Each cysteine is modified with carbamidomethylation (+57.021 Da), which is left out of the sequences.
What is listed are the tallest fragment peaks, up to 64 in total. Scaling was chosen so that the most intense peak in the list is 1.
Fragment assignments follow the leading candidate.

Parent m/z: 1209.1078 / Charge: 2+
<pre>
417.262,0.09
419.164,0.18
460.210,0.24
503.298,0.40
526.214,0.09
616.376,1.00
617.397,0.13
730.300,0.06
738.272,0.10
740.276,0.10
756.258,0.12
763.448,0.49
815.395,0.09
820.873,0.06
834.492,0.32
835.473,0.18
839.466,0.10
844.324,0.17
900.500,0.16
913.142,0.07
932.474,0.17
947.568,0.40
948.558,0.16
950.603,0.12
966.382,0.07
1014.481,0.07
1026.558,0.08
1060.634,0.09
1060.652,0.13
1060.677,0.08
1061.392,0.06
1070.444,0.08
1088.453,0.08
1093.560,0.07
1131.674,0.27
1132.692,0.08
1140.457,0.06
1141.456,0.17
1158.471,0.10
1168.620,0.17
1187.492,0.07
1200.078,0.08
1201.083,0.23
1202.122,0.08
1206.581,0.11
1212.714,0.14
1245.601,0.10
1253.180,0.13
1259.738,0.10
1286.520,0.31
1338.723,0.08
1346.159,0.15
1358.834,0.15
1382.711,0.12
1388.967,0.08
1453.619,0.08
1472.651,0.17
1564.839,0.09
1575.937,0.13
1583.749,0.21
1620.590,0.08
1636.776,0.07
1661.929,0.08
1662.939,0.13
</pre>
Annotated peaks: 503.298 (y4); 616.376 (y5 +L); 763.448 (y6 +F); 834.492 (y7 +A); 947.568 (y8 +L); 1060.652 (y9 +I); 1131.674 (y10 +A); 1259.738 (y11 +Q); 1358.834 (y12 +V); 1661.929 (y15 +SSE); 419.164 (b4); 1158.471 (b11); 1286.520 (b12 +Q); 1583.749 (b15 +AIL); 738.272 (b7-H2O); 1140.457 (b11-H2O); 1453.619 (b14-NH3); 1636.776 (b16-H2O); 1200.078 (precursor-H2O²⁺); 1662.939 (y15 iso1)
Peptide candidates:
1. TMADSSYSSEVQAILAFLSLQR (0.99)
Modifications: none
Chemical formula: C105H169N27O36S
Monoisotopic mass: 2416.1944 Da
Intensity explained: 48%
Bond coverage: 11 of 21
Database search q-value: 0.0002
Residues whose order the peaks leave open: T1-D4, S5-Y7, S8-E10, S19-R22

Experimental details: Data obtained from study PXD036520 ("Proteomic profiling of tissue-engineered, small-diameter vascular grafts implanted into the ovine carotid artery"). The sample was taken from Ovis aries. Protease: trypsin. What were the spectra measured on? timsTOF Pro.